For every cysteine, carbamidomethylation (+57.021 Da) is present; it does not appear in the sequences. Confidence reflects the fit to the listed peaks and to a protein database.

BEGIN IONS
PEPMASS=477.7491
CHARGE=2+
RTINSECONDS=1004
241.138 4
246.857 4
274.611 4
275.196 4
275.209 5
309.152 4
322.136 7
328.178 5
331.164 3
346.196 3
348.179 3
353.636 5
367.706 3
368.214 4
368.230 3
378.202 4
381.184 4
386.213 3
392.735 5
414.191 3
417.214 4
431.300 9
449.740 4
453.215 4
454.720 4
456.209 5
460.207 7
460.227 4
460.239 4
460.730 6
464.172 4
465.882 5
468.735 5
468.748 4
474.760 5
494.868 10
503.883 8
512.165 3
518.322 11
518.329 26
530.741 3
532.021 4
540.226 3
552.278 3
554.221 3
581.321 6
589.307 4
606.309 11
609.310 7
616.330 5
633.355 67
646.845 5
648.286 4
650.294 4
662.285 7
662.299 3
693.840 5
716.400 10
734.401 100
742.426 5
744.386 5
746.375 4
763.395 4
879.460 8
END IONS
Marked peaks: y(2) +KK at 275.209; y(4) +GV at 431.300; y(5) +S at 518.329; y(6) +D at 633.355; y(7) +T at 734.401; y(7)(2+) at 367.706; b(3) +GYT at 322.136; y(6)-NH3 at 616.330; y(7)-H2O at 716.400; y(8)-H2O at 879.460; b(7)-H2O at 662.285; p-H2O(2+) at 468.748
Ranking:
1) GYTDSGVKK | very high, 99%
Modified residues: none; Monoisotopic mass: 953.4818 Da; Precursor error: +1.9 ppm; Protein: Uncharacterized protein (D1632_15940, A0A3M7LA08); Residues: 41-49; Organism: Chryseobacterium nematophagum; Stretches of unproven order: G1-Y2, G6-V7

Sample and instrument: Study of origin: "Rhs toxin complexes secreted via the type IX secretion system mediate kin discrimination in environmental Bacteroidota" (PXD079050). Sample source (organism): Chryseobacterium nematophagum. Sample conditions: material: culture supernatant (secreted proteins); genotype: wild type; time: overnight culture; extract: TCA precipitation. The protein sample was treated with trypsin for digestion. MS used: timsTOF HT.